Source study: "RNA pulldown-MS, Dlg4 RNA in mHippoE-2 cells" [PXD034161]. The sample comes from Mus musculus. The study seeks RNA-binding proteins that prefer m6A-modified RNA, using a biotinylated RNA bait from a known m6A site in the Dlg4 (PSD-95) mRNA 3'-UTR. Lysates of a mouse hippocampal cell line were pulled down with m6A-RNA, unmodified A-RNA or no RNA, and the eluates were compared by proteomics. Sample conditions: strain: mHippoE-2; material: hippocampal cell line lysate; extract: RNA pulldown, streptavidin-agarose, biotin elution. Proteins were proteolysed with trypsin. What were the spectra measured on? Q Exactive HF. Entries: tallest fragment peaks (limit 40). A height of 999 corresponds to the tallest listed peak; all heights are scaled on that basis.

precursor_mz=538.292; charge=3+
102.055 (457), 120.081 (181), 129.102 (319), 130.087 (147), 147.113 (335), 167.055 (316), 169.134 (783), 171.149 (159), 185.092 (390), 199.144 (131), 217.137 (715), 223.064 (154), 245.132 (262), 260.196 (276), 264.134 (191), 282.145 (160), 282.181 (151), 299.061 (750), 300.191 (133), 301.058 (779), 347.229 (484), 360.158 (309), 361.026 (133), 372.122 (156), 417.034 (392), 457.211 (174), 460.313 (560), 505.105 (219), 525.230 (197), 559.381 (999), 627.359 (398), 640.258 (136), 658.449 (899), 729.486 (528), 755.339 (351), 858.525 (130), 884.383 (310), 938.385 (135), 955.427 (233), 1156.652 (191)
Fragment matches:
- 147.113: y1 +K
- 260.196: y2 +I
- 347.229: y3 +S
- 460.313: y4 +L
- 559.381: y5 +V
- 658.449: y6 +V
- 729.486: y7 +A
- 858.525: y8 +E
- 1156.652: y11 +PSN
- 627.359: y12++ +P
- 245.132: b2 +LM
- 360.158: b3 +D
- 457.211: b4 +P
- 755.339: b7 +PSN
- 884.383: b8 +E
- 955.427: b9 +A
- 129.102: y1-H2O
- 130.087: y1-NH3
- 938.385: b9-NH3
- 217.137: a2
- 171.149: internal VV-CO
- 185.092: internal PS
- 199.144: internal VV
- 264.134: internal PPS-H2O
- 282.145: internal PPS
- 282.181: internal VLS-H2O
- 300.191: internal VLS
- 525.230: internal PPSNE
- 102.055: Imm-E
Peptide call: LMDPPSNEAVVLSIK
Est. probability: 99%
Chemical formula: C71H121N17O23S; Intensity explained: 71%; Bond coverage: 11 of 14; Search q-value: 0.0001; Source protein: ATP-dependent DNA/RNA helicase DHX36 (Dhx36, Q8VHK9); Position in protein: 651-665; Measured neutral mass: 1611.854 Da